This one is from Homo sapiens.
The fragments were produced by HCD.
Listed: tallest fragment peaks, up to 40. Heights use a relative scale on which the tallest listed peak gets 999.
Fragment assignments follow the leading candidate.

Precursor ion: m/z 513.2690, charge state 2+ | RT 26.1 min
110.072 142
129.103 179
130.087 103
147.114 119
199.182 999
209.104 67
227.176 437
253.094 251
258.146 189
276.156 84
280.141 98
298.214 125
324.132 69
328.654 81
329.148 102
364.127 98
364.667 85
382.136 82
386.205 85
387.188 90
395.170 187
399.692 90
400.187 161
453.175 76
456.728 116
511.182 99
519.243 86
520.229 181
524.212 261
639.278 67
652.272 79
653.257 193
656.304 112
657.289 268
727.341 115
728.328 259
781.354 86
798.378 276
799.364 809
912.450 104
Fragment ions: 110.072 is imm H; 129.103 is y1-H2O; 130.087 is y1-NH3; 147.114 is y1; 199.182 is a2; 209.104 is int AH; 227.176 is b2; 253.094 is int HD; 258.146 is y2-H2O; 276.156 is y2; 280.141 is int AAH; 298.214 is b3; 324.132 is int AHD; 329.148 is y5^2; 364.127 is int HDE-H2O; 364.667 is y6^2; 382.136 is int HDE; 387.188 is y3-H2O; 395.170 is int AAHD; 400.187 is y7^2; 453.175 is int AHDE; 456.728 is y8^2; 511.182 is int HDEQ(+0.98); 520.229 is y4; 639.278 is y5-H2O; 657.289 is y5; 728.328 is y6; 781.354 is y7-H2O; 799.364 is y7; 912.450 is y8
Peptide matches:
1) LLAAHDEQ(+0.98)K (prob. 0.99)
PTMs: deamidation on Q8
Molecular formula: C44H72N12O16
Calculated monoisotopic mass: 1024.5189 Da
Backbone bonds with an ion: 7 of 8
Precursor neutral mass: 1024.523 Da
Order not fixed by the main ion series: D6-E7